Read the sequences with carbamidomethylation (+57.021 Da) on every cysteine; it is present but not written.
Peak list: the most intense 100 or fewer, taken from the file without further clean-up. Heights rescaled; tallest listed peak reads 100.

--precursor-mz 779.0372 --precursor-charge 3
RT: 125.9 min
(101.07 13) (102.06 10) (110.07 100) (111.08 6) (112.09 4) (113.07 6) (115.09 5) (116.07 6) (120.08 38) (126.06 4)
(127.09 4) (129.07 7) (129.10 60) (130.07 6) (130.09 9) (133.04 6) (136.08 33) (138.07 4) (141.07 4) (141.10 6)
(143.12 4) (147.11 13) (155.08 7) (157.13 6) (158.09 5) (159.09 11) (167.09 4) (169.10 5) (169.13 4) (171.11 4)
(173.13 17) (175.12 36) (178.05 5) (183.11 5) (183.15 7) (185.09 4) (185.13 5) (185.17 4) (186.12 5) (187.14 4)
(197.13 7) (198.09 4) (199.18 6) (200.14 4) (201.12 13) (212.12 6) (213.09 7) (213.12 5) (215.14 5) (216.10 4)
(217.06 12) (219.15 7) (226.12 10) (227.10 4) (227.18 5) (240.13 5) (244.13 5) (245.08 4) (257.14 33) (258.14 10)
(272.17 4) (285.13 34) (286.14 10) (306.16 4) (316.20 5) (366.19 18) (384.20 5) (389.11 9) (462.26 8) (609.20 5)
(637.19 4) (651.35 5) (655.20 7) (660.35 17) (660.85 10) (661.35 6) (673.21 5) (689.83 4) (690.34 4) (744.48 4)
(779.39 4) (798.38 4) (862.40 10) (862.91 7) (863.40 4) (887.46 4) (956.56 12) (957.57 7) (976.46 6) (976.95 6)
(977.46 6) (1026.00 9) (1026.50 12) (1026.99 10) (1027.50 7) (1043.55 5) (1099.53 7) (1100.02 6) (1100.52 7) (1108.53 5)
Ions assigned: 101.07 is Imm-Q, 102.06 is Imm-E, 110.07 is Imm-H, 111.08 is Imm-H iso1, 112.09 is Imm-R-NH3, 120.08 is Imm-F, 133.04 is Imm-C(cam), 158.09 is y1-NH3+, 175.12 is y1+, 257.14 is a2+, 258.14 is a2+ iso1, 285.13 is b2+, 286.14 is b2+ iso1, 366.19 is b3-H2O+, 384.20 is b3+, 462.26 is y3+, 651.35 is y10-H2O++, 660.35 is y10++, 660.85 is y10++ iso1, 661.35 is y10++ iso2, 862.40 is y13++, 862.91 is y13++ iso1, 976.46 is y15++, 1026.00 is y16++, 1026.50 is y16++ iso1, 1026.99 is y16++ iso2, 1027.50 is y16++ iso3, 1099.53 is y17++, 1100.02 is y17++ iso1, 1100.52 is y17++ iso2
Rank 1: HFVLDECDKMLEQLDMRR - 90%
PTMs: only the fixed ones
Precursor error: -0.9 ppm
Source protein: ATP-dependent RNA helicase DDX39A (DDX39A, O00148)

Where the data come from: Material from Homo sapiens was analysed. Sample conditions: material: peripheral blood mononuclear cells; treatment: inflammatory stimulation; extract: nuclear proteins; method: Q Exactive LC-MS/MS. Digest: trypsin. These are HCD spectra.